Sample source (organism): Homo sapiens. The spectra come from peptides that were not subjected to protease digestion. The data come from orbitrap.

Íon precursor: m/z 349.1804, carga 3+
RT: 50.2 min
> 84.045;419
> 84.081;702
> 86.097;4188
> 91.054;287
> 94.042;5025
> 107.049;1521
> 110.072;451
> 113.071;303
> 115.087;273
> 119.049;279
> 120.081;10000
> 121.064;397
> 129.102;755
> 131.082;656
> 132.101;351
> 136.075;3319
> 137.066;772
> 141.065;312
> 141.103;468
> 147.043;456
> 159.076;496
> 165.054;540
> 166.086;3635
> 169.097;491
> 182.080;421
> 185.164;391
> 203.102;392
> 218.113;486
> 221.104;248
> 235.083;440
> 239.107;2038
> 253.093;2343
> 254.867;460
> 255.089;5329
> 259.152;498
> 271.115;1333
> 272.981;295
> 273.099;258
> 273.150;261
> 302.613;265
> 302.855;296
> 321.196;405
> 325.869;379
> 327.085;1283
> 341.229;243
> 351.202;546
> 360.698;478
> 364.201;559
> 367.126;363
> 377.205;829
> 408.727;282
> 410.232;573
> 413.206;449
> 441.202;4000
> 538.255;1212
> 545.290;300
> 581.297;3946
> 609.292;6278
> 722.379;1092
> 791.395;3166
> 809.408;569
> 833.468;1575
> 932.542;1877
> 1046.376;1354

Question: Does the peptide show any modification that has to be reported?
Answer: Yes. To report: oxidation on M2.

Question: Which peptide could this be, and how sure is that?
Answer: RM[Oxidation]HPALSAF
Confidence: confident

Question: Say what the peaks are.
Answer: immonium L/I 86.097 | immonium H 110.072 | immonium F 120.081 | int. SA-CO 131.082 | int. SA-H2O 141.065 | int. PA-CO 141.103 | int. SA 159.076 | y1 166.086 | int. PA 169.097 | b3++ 221.104 | b3-CH4SO 377.205 | a3 413.206 | b3 441.202 | b4 538.255 | b5-CH4SO 545.290 | a5 581.297 | b5 609.292 | b6 722.379 | b7-H2O 791.395 | b7 809.408